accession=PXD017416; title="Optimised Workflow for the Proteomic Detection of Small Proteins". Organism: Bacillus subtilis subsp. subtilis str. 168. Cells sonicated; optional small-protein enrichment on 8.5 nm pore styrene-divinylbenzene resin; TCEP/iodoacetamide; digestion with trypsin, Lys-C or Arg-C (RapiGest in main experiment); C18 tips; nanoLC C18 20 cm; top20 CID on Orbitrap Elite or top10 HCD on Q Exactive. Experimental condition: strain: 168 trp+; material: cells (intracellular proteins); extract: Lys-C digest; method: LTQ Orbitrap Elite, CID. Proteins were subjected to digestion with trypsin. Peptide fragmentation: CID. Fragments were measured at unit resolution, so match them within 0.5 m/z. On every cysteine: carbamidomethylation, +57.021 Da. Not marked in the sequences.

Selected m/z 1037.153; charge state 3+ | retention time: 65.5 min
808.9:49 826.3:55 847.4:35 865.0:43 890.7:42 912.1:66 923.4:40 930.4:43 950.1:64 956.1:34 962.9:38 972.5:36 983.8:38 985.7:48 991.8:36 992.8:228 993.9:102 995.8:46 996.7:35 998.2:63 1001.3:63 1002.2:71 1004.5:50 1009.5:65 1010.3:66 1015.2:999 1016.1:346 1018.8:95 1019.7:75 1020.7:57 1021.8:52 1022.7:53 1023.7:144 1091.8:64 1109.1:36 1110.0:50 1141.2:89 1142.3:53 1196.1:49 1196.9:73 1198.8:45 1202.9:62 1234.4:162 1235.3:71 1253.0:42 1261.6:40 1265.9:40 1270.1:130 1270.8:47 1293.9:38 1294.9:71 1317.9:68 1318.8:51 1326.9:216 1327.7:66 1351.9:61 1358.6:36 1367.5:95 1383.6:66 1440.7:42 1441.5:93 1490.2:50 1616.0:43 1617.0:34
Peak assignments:
956.1  y17²⁺
992.8  b28³⁺
1141.2  y21²⁺
1234.4  y23²⁺
1270.1  y24²⁺
1326.9  y25²⁺
1367.5  b26²⁺
1441.5  y27²⁺
Matches: {"MPDLN[+0.9840]AADVEAAMRMVEGTARSM[+15.9949]GIVIED": 0.35, "MPDLNAADVEAAMRMVEGTARSM[+15.9949]GIVIED as its M+1 isotope": 0.30, "anything else": 0.35}
Observed mass: 3108.437 Da